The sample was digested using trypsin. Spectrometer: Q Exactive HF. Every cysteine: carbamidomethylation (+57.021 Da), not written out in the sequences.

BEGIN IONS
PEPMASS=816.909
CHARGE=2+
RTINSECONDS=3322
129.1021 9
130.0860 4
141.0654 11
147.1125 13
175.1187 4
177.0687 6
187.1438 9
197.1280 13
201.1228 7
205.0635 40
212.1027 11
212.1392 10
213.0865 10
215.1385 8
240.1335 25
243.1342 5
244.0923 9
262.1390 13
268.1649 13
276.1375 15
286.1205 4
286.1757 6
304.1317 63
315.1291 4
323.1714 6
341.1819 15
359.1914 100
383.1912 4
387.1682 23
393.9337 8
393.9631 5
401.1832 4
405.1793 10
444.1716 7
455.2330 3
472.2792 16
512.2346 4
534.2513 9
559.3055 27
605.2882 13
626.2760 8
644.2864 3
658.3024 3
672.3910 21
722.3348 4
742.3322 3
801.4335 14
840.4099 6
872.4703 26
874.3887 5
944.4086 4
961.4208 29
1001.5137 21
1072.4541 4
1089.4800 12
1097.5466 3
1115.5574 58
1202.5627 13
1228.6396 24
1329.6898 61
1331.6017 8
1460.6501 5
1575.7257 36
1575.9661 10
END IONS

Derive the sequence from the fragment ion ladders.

The precursor sits at m/z 816.909 with charge 2+, so the neutral mass is 1631.803 Da.

From a start of water plus a proton (19.018), the y ions read from the C-terminal end:
y1 147.1125: +128.0947 = K
y2 262.1390: +115.0265 = D
y3 359.1914: +97.0524 = P
y4 472.2792: +113.0878 = L/I
y5 559.3055: +87.0263 = S
y6 672.3910: +113.0855 = L/I
y7 801.4335: +129.0425 = E
y8 872.4703: +71.0368 = A
y9 1001.5137: +129.0434 = E
y10 1115.5574: +114.0437 = N
y11 1228.6396: +113.0822 = L/I
y12 1329.6898: +101.0502 = T
Taking the last y ion from MH+ leaves 303.12 = maybe M(+15.99) + R; order not shown

For the b series, read from the N-terminus and start from a proton (1.007):
b2 205.0635: +204.0562 = maybe G + M(+15.99); order not shown
b3 304.1317: +99.0682 = V
b4 405.1793: +101.0476 = T
b? 961.4208: +556.2415 = an unassigned stretch

Reading, N- to C-terminus: <gap 204.0562>VTLNEAELSLPDK (unresolved stretches are given as masses). L is written for L/I.

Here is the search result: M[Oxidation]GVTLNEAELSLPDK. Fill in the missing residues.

M[Oxidation]G accounts for the 204.0562 gap (calc. 204.057).
Peptide mass: 1631.808 Da (calculated).

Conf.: 99%
Marked peaks: 129.1021 = y1-18, 130.0860 = y1-17, 141.0654 = b2-64, 147.1125 = y1, 177.0687 = a2, 187.1438 = int(TL-28), 197.1280 = int(TL-18), 201.1228 = int(VT), 205.0635 = b2, 213.0865 = int(PD), 215.1385 = int(TL), 240.1335 = b3-64, 243.1342 = int(EL), 244.0923 = int(NE), 262.1390 = y2, 276.1375 = a3, 286.1205 = b3-18, 304.1317 = b3, 315.1291 = int(NEA), 341.1819 = y3-18, 359.1914 = y3, 387.1682 = b4-18, 405.1793 = b4, 444.1716 = int(NEAE), 472.2792 = y4, 559.3055 = y5, 672.3910 = y6, 801.4335 = y7, 872.4703 = y8, 944.4086 = b9-17, 961.4208 = b9, 1001.5137 = y9, 1097.5466 = y10-18, 1115.5574 = y10, 1228.6396 = y11, 1329.6898 = y12